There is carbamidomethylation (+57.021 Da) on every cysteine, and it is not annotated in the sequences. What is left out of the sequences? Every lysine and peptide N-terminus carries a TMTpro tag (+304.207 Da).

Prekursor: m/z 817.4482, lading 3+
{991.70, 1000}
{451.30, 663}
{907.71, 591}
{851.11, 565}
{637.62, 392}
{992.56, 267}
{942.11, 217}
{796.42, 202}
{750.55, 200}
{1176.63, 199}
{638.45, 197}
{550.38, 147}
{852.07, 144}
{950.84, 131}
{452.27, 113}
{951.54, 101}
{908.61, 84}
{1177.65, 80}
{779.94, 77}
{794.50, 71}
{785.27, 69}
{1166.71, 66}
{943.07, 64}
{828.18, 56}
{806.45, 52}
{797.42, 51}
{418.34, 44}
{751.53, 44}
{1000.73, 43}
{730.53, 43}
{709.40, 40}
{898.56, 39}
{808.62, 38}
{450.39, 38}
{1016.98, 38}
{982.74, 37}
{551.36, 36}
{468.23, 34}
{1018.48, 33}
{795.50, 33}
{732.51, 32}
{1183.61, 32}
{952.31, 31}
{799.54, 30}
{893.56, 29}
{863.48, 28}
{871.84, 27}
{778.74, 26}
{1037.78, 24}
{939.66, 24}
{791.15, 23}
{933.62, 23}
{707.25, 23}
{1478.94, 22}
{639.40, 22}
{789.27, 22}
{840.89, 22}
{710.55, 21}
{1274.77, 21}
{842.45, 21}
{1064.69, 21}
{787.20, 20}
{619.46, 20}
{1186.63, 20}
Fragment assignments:
y6	991.70
y1	451.30
b14^2+	907.71
b13^2+	851.11
b9^2+ or y3	637.62
y6 iso1	992.56
b15-H2O^2+	942.11
b4	796.42
y4	750.55
b8	1176.63
y2	550.38
b15^2+	950.84
y1 iso1	452.27
b12^2+	794.50
y13^2+	828.18
b4 iso1	797.42
b1	418.34
y4 iso1	751.53
b16^2+	1000.73
b11^2+	730.53
b3	709.40
y16^2+	1016.98
y2 iso1	551.36
y4-H2O	732.51
b5	893.56
b3 iso1	710.55
y9	1274.77
y3-H2O	619.46
Candidates, best first:
  ICMSPGPEPGEQILSVK: 99%
Molecular formula: C95[13C]14H182N22[15N]4O32S2 | Calculated monoisotopic mass: 2449.3206 Da | Mass error: +0.9 ppm | Intensity explained: 76% | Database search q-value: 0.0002 | Protein: Cyclic nucleotide-gated channel beta-1 (CNGB1, Q14028) | Protein's organism: Homo sapiens | Observed mass: 2449.323 Da | Stretches of unproven order: C2-M3, G6-E8, P9-E11

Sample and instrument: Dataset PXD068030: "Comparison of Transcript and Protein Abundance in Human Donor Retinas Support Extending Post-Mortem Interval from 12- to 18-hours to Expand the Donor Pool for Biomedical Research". Sample origin: Homo sapiens. The study tested whether extending the post-mortem interval from 12 to 18 hours changes transcript and protein abundance in human donor retinas. Paired eyes from 7 donors were used: the right eye retina was preserved at 12 hours and the left eye at 18 hours. Proteins were measured by TMTpro 16-plex quantitative proteomics, with all samples in one multiplex split into high-pH fractions. Sample conditions: material: retina (macular punch inferior to fovea); mixed in multiplex: post-mortem interval 12 h and 18 h, 7 donors; fraction: high pH fraction 29% acetonitrile. Digestion was done with trypsin. Instrument = Orbitrap Eclipse; fragmentation = CID. Low-resolution MS/MS; allow 0.5 m/z on fragment masses.